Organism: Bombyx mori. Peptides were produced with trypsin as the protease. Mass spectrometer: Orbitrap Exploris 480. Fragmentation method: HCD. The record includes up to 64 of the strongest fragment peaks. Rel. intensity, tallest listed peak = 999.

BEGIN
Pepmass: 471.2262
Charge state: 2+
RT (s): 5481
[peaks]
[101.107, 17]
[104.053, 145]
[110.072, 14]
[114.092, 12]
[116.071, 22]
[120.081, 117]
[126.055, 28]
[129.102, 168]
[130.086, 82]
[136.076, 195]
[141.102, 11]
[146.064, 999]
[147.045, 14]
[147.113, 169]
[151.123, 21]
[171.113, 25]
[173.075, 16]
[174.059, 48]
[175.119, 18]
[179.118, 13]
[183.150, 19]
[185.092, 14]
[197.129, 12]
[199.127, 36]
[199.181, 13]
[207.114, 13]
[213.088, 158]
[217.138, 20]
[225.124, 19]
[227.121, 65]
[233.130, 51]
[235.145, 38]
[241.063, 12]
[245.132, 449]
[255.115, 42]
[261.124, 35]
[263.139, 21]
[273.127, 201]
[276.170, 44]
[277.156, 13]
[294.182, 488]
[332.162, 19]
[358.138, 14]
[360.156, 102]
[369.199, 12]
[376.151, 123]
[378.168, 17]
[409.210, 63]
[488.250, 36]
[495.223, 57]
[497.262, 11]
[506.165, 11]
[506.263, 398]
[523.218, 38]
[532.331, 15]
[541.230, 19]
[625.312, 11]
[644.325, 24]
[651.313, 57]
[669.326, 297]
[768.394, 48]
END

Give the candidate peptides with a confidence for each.
(+42.01)-MVYPDFK (very likely)

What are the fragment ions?
101.107 Imm-K, 104.053 Imm-M, 120.081 Imm-F, 129.102 y1-H2O, 130.086 y1-NH3, 136.076 Imm-Y, 146.064 a1, 147.113 y1, 174.059 b1, 185.092 int(PD-CO), 213.088 int(PD), 233.130 int(YP-CO), 235.145 int(VY-CO), 245.132 a2, 255.115 b2-H2O, 261.124 int(YP), 263.139 int(VY), 273.127 b2, 276.170 y2-H2O, 277.156 y2-NH3, 294.182 y2, 360.156 int(PDF), 376.151 int(YPD), 409.210 y3, 488.250 y4-H2O, 506.263 y4, 523.218 int(YPDF), 651.313 y5-H2O, 669.326 y5, 768.394 y6

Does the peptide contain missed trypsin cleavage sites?
No.

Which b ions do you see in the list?
b1 and b2.